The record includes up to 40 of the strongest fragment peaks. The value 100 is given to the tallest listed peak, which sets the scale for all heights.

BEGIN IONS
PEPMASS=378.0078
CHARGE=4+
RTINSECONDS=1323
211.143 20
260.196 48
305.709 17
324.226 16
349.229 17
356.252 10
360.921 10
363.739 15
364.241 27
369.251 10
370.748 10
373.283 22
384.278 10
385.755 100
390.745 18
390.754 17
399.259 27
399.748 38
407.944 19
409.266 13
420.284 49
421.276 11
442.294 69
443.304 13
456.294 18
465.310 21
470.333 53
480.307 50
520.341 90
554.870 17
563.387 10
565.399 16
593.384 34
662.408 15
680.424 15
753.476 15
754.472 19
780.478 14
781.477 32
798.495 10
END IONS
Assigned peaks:
ion	m/z
y2	260.196
y3	373.283
y4	470.333
b5(2+)	305.709
b6(2+)	349.229
b7	798.495
b7(2+)	399.748
b8(2+)	456.294
b9(2+)	520.341
y3-NH3	356.252
b3-NH3	409.266
b4-NH3	480.307
b5-NH3	593.384
b6-NH3	680.424
b7-H2O	780.478
b7-NH3	781.477
b7-H2O(2+)	390.745
int PL	211.143
int PLL	324.226
Suggested sequence: RLRALSTLKPLLK 99%
Mods: none
Elemental formula: C69H129N21O16
Calculated monoisotopic mass: 1507.9926 Da
Precursor error: +6.3 ppm
Cleavages seen: 7 of 12
From protein: Pyridine nucleotide-disulfide oxidoreductase domain-containing protein 2 (Pyroxd2, Q3U4I7)
Neutral mass: 1508.002 Da

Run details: Material from Mus musculus was analysed. Conditions of this sample: material: kidney; extract: endogenous peptide extract. Enzyme: none (no digestion step). Instrument | timsTOF HT.